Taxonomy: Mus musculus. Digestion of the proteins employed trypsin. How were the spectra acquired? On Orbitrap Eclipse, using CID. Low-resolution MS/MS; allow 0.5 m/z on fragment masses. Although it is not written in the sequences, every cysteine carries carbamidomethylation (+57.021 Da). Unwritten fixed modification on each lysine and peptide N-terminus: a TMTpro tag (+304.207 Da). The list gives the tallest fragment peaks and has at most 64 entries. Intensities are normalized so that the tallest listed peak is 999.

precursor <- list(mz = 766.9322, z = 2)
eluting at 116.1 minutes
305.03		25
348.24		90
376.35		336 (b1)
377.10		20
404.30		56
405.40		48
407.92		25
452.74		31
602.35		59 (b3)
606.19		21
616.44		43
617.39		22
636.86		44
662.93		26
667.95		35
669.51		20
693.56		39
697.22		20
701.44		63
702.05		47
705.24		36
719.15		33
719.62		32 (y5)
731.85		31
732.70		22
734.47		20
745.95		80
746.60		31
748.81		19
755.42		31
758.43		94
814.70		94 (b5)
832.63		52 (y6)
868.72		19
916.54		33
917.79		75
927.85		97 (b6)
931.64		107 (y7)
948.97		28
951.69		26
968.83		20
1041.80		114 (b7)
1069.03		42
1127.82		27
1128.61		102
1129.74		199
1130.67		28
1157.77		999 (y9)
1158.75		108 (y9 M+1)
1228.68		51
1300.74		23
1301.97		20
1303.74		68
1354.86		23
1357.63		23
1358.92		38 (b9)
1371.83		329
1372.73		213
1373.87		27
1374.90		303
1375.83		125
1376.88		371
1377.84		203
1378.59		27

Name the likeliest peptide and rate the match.
APEVILNWMR, high, 99%

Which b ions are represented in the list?
b1, b3, b5, b6, b7 and b9.